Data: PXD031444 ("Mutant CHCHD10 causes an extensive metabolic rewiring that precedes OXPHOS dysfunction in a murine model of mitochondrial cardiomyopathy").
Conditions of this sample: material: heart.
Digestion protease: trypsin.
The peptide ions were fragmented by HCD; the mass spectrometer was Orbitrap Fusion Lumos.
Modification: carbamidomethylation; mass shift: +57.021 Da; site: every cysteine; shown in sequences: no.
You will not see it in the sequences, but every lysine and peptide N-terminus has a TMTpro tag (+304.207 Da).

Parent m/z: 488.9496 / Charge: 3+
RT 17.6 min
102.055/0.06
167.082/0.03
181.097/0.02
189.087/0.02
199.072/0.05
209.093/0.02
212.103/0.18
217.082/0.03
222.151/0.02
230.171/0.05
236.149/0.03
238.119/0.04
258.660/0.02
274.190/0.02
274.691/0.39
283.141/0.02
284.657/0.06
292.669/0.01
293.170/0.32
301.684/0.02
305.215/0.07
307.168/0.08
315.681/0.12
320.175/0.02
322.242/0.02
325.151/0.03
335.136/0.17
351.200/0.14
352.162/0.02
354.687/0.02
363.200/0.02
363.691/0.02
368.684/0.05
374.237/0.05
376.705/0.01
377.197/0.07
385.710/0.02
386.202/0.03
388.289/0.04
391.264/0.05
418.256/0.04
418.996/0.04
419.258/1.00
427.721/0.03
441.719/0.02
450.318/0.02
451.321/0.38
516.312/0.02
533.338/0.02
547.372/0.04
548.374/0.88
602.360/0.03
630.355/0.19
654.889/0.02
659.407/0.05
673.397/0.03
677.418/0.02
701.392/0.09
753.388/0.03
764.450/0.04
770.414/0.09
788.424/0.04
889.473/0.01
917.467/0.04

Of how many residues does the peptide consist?
8 amino acid residues.

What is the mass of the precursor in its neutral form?
1463.827 Da, where the mass equals 3 times (m/z − 1.00728).

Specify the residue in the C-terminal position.
Lysine (K)

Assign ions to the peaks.
- 102.055: Imm-E
- 189.087: int(SE-CO)
- 199.072: int(SE-H2O)
- 212.103: int(PN)
- 217.082: int(SE)
- 274.691: y2²⁺
- 283.141: int(PNA)
- 305.215: intact tag
- 391.264: a1
- 419.258: b1
- 451.321: y1
- 516.312: b2
- 548.374: y2
- 602.360: a3
- 630.355: b3
- 659.407: y3-H2O
- 673.397: a4
- 677.418: y3
- 701.392: b4
- 764.450: y4
- 770.414: b5-H2O
- 788.424: b5
- 889.473: a6
- 917.467: b6

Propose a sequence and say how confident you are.
1. NPNASEPK [0.99]